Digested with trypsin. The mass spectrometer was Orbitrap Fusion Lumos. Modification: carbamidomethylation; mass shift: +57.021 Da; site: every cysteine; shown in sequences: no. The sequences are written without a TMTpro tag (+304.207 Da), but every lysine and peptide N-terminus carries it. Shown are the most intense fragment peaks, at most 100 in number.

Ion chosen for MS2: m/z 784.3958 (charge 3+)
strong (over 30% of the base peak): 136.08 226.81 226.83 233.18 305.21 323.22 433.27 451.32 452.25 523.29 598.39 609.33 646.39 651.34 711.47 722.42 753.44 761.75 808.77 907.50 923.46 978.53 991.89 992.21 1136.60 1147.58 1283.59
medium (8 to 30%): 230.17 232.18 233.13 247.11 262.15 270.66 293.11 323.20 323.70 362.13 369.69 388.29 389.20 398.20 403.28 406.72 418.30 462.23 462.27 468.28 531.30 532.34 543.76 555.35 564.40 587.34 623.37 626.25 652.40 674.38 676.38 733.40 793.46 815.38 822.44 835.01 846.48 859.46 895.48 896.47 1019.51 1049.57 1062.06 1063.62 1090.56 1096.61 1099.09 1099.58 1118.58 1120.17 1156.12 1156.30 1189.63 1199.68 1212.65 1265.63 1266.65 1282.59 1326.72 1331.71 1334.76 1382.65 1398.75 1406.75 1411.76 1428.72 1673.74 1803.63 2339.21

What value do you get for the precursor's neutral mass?
2350.166 Da, where the mass equals 3 times (m/z − 1.00728).

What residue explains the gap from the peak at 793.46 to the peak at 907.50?
They sit 114.04 apart, and that matches asparagine (N) (residue mass 114.04).

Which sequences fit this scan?
M[Oxidation]AQSGQYESAANALFSLSR (prob. 90%)

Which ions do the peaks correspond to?
923.46 = b6, 978.53 = y9, 651.34 = b3, 907.50 = y8, 136.08 = imm Y, 1136.60 = y11, 609.33 = y5, 305.21 = whole tag, 722.42 = y6, 523.29 = b2, 452.25 = b1, 462.27 = y4, 793.46 = y7, 1049.57 = y10, 859.46 = b6-CH4SO, 1265.63 = y12, 1428.72 = y13, 674.38 = b4-CH4SO, 262.15 = y2

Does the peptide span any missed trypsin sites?
None present.